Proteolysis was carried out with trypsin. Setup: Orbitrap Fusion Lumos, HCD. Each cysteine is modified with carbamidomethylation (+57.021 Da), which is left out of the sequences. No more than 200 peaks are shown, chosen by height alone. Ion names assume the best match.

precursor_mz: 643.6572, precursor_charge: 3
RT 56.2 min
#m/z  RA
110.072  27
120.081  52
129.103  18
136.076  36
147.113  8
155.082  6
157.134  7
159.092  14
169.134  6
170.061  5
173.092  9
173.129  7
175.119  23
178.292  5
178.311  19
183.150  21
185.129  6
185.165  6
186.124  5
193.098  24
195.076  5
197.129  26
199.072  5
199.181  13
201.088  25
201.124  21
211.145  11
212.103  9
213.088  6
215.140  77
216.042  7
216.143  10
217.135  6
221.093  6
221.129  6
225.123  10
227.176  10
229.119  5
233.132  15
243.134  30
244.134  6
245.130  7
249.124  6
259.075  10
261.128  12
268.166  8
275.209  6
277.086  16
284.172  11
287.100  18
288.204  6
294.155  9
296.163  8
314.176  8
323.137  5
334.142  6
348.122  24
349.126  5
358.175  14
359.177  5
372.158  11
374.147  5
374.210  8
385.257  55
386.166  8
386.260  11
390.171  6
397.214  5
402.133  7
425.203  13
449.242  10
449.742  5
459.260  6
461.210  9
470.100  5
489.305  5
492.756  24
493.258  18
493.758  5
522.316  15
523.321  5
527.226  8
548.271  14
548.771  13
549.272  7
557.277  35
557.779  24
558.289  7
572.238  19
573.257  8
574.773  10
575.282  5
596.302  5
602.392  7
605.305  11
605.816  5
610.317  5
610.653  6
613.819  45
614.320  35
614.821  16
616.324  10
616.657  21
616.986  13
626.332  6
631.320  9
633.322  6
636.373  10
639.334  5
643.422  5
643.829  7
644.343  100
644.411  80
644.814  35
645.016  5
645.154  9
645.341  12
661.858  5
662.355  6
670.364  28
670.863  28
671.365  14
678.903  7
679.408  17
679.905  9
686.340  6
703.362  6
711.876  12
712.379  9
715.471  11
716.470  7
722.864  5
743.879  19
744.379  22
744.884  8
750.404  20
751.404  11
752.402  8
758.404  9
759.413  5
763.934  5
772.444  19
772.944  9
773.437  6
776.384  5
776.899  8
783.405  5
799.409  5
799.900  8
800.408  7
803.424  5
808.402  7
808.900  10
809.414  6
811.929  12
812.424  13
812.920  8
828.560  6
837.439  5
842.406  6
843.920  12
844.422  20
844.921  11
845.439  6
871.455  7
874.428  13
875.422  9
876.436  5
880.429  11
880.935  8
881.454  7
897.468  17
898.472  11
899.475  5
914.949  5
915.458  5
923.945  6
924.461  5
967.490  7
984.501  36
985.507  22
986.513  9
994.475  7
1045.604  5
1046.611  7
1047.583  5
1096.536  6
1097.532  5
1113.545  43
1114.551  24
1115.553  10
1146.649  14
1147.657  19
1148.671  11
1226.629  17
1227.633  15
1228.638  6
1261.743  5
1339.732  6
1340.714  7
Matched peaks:
m/z 175.119: y1
m/z 288.204: y2
m/z 385.257: y3
m/z 522.316: y4
m/z 750.404: y6
m/z 897.468: y7
m/z 449.242: y7^2
m/z 984.501: y8
m/z 492.756: y8^2
m/z 1113.545: y9
m/z 557.277: y9^2
m/z 1226.629: y10
m/z 613.819: y10^2
m/z 670.364: y11^2
m/z 743.879: y12^2
m/z 808.402: y13^2
m/z 843.920: y14^2
m/z 243.134: b2
m/z 314.176: b3
m/z 548.271: y9-H2O^2
m/z 605.305: y10-NH3^2
m/z 711.876: y12-CH4SO^2
m/z 225.123: b2-H2O
m/z 296.163: b3-H2O
m/z 425.203: b4-H2O
m/z 572.238: b5-H2O
m/z 639.334: b6-CH4SO
m/z 215.140: a2
m/z 157.134: internal LA-CO
m/z 173.092: internal AE-CO
m/z 183.150: internal PL-CO
m/z 185.129: internal LA
m/z 199.181: internal LL-CO
m/z 201.088: internal AE
m/z 211.145: internal PL
m/z 227.176: internal LL
m/z 233.132: internal M[Oxidation]L-CO
m/z 259.075: internal EM[Oxidation]-H2O
m/z 261.128: internal M[Oxidation]L
m/z 277.086: internal EM[Oxidation]
m/z 348.122: internal AEM[Oxidation]
m/z 372.158: internal EM[Oxidation]L-H2O
m/z 374.210: internal M[Oxidation]LL
m/z 390.171: internal EM[Oxidation]L
m/z 461.210: internal LAEM[Oxidation]
m/z 110.072: imm(H)
m/z 120.081: imm(F)
m/z 216.143: a2 iso1
m/z 349.126: internal AEM[Oxidation] iso1
m/z 386.260: y3 iso1
m/z 449.742: y7^2 iso1
m/z 493.258: y8^2 iso1
m/z 493.758: y8^2 iso2
m/z 523.321: y4 iso1
m/z 548.771: y9-H2O^2 iso1
m/z 549.272: y9-H2O^2 iso2
m/z 557.779: y9^2 iso1
m/z 614.320: y10^2 iso1
m/z 614.821: y10^2 iso2
m/z 670.863: y11^2 iso1
m/z 671.365: y11^2 iso2
m/z 712.379: y12-CH4SO^2 iso1
m/z 744.379: y12^2 iso1
m/z 744.884: y12^2 iso2
m/z 751.404: y6 iso1
m/z 752.402: y6 iso2
m/z 808.900: y13^2 iso1
m/z 844.422: y14^2 iso1
m/z 844.921: y14^2 iso2
m/z 898.472: y7 iso1
m/z 899.475: y7 iso2
m/z 985.507: y8 iso1
m/z 986.513: y8 iso2
m/z 1114.551: y9 iso1
m/z 1115.553: y9 iso2
m/z 1227.633: y10 iso1
m/z 1228.638: y10 iso2
Ranking:
* ELAEM[Oxidation]LLESFNNHPLR [0.99]
Modified residues: oxidation on M5; Theoretical neutral mass: 1927.9462 Da; Backbone bonds with an ion: 13 of 15; Neutral mass: 1927.950 Da; Order not fixed by the main ion series: E1-L2